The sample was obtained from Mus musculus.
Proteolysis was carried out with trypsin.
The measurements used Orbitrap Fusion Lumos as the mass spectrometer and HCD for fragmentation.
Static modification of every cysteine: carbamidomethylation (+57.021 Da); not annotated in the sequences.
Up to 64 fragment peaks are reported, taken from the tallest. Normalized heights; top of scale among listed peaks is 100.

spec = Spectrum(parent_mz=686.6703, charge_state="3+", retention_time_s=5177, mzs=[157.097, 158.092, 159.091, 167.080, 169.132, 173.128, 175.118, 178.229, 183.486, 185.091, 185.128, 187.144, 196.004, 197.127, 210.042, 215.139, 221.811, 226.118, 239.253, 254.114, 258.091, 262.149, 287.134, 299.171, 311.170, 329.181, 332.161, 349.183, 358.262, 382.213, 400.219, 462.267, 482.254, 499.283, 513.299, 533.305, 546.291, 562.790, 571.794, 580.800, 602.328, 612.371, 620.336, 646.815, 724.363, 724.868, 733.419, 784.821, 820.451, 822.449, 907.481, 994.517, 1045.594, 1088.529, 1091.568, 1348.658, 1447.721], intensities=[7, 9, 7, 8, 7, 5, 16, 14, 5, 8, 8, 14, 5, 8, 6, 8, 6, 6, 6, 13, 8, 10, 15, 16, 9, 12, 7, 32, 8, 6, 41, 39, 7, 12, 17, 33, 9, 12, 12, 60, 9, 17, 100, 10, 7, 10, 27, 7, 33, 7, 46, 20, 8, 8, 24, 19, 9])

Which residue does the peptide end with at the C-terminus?
Arginine [R].

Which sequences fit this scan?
{"LTNALVGMS(ph)PSSSLSALSSR": 0.99}

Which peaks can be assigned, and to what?
157.097: internal VG, 158.092: y1-NH3, 167.080: internal PS-H2O, 175.118: y1, 185.091: internal PS, 185.128: internal AL, 187.144: a2, 197.127: b2-H2O, 215.139: b2, 262.149: y2, 287.134: internal TNA, 299.171: internal NAL, 311.170: b3-H2O, 329.181: b3, 349.183: y3, 400.219: b4, 462.267: y4, 513.299: b5, 533.305: y5, 546.291: y11++, 580.800: y12-H3PO4++, 602.328: y6-H2O, 612.371: b6, 620.336: y6, 724.363: y15-H3PO4++, 724.868: y15-H3PO4++ isotope, 733.419: y7, 820.451: y8, 907.481: y9, 994.517: y10, 1091.568: y11, 1348.658: y14-H3PO4, 1447.721: y15-H3PO4

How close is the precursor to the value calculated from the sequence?
m/z (calc) = 686.6694; error = +1.3 ppm.

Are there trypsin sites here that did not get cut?
Zero missed sites.

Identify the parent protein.
plus-end-directed kinesin ATPase (Kif1a, A0A087WQE8), residues 403 to 422.